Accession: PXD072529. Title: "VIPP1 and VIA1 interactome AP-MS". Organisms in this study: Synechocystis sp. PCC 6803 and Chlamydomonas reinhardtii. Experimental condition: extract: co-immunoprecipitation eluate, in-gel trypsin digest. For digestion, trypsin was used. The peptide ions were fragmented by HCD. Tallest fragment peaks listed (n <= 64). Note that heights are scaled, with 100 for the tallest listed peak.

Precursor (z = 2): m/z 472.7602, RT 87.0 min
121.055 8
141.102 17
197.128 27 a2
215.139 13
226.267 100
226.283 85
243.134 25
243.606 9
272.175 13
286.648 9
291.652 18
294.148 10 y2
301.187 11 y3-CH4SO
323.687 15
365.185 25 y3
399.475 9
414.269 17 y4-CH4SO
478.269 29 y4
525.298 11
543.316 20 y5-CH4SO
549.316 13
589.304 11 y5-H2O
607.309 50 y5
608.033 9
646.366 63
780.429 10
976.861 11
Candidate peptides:
#1 (pyro)-QIIELAM(ox)K | 0.99
Theoretical neutral mass: 943.5049 Da | Precursor mass error: +1.0 ppm | Explained intensity: 31% | Cleavages seen: 4 of 7 | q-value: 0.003 | Source protein: Elongation factor Tu, chloroplastic (CHLRE_12g516200v5, A8JHX9) | Location: 281-288 | Organism: Chlamydomonas reinhardtii | Residues the ladder does not order: Q1-I3, M7-K8